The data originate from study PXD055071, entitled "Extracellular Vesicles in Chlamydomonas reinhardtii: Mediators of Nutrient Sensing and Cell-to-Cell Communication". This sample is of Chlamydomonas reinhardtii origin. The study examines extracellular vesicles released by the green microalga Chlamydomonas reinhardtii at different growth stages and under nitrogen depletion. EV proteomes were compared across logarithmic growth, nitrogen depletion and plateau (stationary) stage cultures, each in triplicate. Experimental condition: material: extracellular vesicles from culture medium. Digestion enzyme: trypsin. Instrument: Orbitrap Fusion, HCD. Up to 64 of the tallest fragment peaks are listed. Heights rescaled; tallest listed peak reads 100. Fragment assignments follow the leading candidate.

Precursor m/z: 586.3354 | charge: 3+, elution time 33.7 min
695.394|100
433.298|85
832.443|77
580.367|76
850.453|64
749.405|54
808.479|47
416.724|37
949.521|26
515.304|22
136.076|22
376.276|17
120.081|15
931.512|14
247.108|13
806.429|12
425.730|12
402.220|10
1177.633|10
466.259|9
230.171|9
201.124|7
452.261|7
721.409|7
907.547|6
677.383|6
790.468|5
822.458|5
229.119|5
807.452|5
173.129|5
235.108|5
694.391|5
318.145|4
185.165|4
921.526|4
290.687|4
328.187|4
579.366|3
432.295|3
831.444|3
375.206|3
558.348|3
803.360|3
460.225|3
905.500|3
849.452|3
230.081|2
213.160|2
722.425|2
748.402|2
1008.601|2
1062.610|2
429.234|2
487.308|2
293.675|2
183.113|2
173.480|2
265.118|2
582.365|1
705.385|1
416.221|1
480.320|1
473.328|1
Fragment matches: 695.394 [y4]; 433.298 [y2]; 832.443 [b6-H2O]; 580.367 [y3]; 850.453 [b6]; 749.405 [b5]; 808.479 [y5]; 949.521 [b7]; 515.304 [b3]; 136.076 [immonium Y]; 376.276 [y1]; 120.081 [immonium F]; 931.512 [b7-H2O]; 247.108 [internal YT-H2O]; 402.220 [b2]; 1177.633 [b9]; 230.171 [cleaved tag]; 201.124 [internal TV]; 721.409 [a5]; 907.547 [y6]; 677.383 [y4-H2O]; 790.468 [y5-H2O]; 822.458 [a6]; 229.119 [internal DI]; 173.129 [internal TV-CO]; 235.108 [internal AY]; 185.165 [internal VL-CO]; 921.526 [a7]; 290.687 [y3++]; 328.187 [internal VLD]; 213.160 [internal VL]; 1008.601 [y7]; 1062.610 [b8]; 429.234 [internal TVLD]; 487.308 [a3]; 183.113 [internal TV-H2O]; 265.118 [internal YT]
Peptide candidates: {"[TMT6plex]-GDIAYTVLDFGK[TMT6plex]": "99%"}
Formula: C76[13C]8H131N15[15N]2O23; Monoisotopic mass: 1755.9813 Da; Intensity explained: 85%; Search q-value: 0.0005; Species: Chlamydomonas reinhardtii; Observed mass: 1755.984 Da; Order not shown by the fragments: G1-D2, A4-Y5